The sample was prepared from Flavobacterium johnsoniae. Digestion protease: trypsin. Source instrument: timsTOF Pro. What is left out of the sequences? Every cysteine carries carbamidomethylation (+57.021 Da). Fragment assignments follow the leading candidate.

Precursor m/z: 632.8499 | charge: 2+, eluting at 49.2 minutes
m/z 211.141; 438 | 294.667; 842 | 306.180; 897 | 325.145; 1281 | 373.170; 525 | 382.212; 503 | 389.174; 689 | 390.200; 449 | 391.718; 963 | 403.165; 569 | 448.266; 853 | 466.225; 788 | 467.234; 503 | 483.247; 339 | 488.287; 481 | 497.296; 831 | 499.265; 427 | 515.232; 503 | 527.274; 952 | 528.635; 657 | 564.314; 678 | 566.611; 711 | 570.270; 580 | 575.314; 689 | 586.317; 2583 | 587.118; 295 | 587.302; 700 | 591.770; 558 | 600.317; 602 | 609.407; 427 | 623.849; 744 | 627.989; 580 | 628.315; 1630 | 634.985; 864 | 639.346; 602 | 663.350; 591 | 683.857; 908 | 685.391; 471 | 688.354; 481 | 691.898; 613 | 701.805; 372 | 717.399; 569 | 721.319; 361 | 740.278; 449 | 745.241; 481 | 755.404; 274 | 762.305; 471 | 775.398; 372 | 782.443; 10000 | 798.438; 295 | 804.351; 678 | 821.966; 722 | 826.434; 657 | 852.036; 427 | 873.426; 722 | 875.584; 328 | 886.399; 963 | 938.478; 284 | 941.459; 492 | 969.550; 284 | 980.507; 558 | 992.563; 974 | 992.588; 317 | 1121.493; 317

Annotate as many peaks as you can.
y4 390.200, y6 +PV 586.317, y7 +V 685.391, y8 +P 782.443, y8 2+ 391.718, y9 2+ +I 448.266, y10 +P 992.588, b5 483.247, y4-NH3 373.170, y10-NH3 2+ 488.287, b5-NH3 466.225, p-H2O 2+ 623.849

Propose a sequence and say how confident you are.
1) ANSPIPVPVGGEK, probability 99%

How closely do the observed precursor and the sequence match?
With a calculated m/z of 632.8484, the error comes to +2.3 ppm.

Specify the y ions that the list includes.
y4, y6, y7, y8, y9 and y10.

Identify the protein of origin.
Histidine kinase-, DNA gyrase B-, and HSP90-like ATPase (Fjoh_3010, A5FFI5), residues 526 to 538.

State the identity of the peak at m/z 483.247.
Peak m/z 483.247 -> b5: the first 5 residues (ANSPI), charge 1+.